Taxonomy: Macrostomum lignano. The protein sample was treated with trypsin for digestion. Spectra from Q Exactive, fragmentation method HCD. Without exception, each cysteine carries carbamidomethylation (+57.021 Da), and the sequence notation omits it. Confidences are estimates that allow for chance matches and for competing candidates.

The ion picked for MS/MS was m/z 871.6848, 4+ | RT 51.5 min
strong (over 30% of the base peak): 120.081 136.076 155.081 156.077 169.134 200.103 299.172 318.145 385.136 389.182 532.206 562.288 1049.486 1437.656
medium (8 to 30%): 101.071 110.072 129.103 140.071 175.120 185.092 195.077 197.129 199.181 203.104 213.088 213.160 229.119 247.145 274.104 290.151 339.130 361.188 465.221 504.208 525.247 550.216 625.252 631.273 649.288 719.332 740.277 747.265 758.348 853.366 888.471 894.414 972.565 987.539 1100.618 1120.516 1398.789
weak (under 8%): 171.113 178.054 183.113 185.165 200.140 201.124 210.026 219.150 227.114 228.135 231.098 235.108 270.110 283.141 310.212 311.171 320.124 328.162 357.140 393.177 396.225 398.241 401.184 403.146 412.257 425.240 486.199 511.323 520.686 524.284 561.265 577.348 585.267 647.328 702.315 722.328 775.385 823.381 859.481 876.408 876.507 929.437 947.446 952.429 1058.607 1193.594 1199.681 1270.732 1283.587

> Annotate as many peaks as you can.
101.071 is imm(Q) | 110.072 is imm(H) | 120.081 is imm(F) | 136.076 is imm(Y) | 155.081 is PG internal | 156.077 is y1 | 169.134 is PV-28 internal | 171.113 is VA internal | 185.165 is VI-28 internal | 197.129 is PV internal | 200.103 is AQ internal | 200.140 is QV-28 internal | 201.124 is LD-28 internal | 203.104 is a2 | 213.088 is b2-18 | 213.160 is VI internal | 219.150 is FV-28 internal | 227.114 is y2 | 228.135 is QV internal | 229.119 is LD internal | 231.098 is b2 | 235.108 is YA internal | 247.145 is FV internal | 270.110 is b3-18 | 274.104 is TGD internal | 283.141 is PGQ internal | 299.172 is VAQ internal | 310.212 is PVL internal | 318.145 is y8^3+ | 320.124 is GDF internal | 328.162 is y3 | 385.136 is b4-18 | 389.182 is PGYA internal | 396.225 is PGQI internal | 398.241 is VAQV internal | 403.146 is b4 | 412.257 is AQVI internal | 425.240 is PVLD internal | 465.221 is y4 | 524.284 is PGQIQ internal | 525.247 is y9^2+ | 532.206 is b5-18 | 550.216 is b5 | 585.267 is PVLDC internal | 625.252 is y5 | 631.273 is b6-18 | 649.288 is b6 | 702.315 is b7-18 | 719.332 is y13^2+ | 722.328 is PVLDCH internal | 740.277 is y6 | 853.366 is y7 | 929.437 is b9-18 | 947.446 is b9 | 952.429 is y8 | 1049.486 is y9 | 1120.516 is y10 | 1283.587 is y11 | 1437.656 is y13

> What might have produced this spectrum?
ETGDFVAQVIVLNHPGQIQPGYAPVLDCHTAH
Match confidence: secure, 99%
Other candidates: nothing close

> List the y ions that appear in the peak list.
y1, y2, y3, y4, y5, y6, y7, y8, y9, y10, y11 and y13.

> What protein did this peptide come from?
Elongation factor 1-alpha (A0A1I8GGZ6), residues 834 to 865 (other genes whose proteins hold it: 2).